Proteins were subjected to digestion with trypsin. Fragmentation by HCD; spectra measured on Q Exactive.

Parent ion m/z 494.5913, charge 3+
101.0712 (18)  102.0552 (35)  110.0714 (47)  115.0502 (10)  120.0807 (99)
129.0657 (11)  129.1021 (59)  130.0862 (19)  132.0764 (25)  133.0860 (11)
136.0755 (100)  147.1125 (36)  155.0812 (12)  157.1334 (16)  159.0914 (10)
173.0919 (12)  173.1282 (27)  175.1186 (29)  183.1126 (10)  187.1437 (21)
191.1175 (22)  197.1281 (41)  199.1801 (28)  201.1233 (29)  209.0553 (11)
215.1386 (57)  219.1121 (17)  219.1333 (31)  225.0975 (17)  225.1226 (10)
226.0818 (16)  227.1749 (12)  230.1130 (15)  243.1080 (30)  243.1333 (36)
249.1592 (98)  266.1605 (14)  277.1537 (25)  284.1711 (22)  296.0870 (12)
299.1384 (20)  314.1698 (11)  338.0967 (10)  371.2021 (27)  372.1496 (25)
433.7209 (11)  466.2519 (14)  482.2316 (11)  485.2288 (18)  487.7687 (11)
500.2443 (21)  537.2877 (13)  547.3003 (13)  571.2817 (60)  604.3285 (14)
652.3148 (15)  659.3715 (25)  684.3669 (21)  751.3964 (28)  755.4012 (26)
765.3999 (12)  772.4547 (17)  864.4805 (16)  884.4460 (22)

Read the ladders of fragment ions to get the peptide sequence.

The precursor has m/z 494.5913 and charge 3+, which gives a neutral mass of 1480.752 Da.

We read the y series from the C-terminus, starting from water plus a proton (19.018):
y1 147.1125: +128.0947 = K
y2 284.1711: +137.0586 = H
y3 371.2021: +87.0310 = S
y4 500.2443: +129.0422 = E
y5 571.2817: +71.0374 = A
y6 684.3669: +113.0852 = L/I
y7 755.4012: +71.0343 = A
y8 884.4460: +129.0448 = E
Remainder from the last y ion to MH+: 597.31 = residues not identified by this step

b series read N-terminus first; origin at a proton (1.007):
b2 243.1080: +242.1007 = a mass that would fit N + Q
b3 372.1496: +129.0416 = E
b4 485.2288: +113.0792 = L/I

Given the precursor mass, the b ion at 485.2288 and the y ion at 884.4460 break bonds that are 113.09 apart: L/I

Reading, N- to C-terminus: <242.1007>ELLEALAESHK (unresolved stretches are given as masses). Each L may be isoleucine.

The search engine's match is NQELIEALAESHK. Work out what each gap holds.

242.1007: NQ, 242.102 by calculation
The peptide's calculated mass is 1480.752 Da.

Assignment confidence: high
Fragment matches: y1 +K at 147.11; y2 +H at 284.17; y3 +S at 371.20; y4 +E at 500.24; y5 +A at 571.28; y6 +L at 684.37; y7 +A at 755.40; y8 +E at 884.45; b2 +NQ at 243.11; b3 +E at 372.15; b4 +L at 485.23; y1-H2O at 129.10; y1-NH3 at 130.09; y2-H2O at 266.16; y4-H2O at 482.23; y8-H2O 2+ at 433.72; y10-NH3 2+ at 547.30; b2-H2O at 225.10; b2-NH3 at 226.08; int(IEA) at 314.17; Imm-Q at 101.07; Imm-E at 102.06; Imm-H at 110.07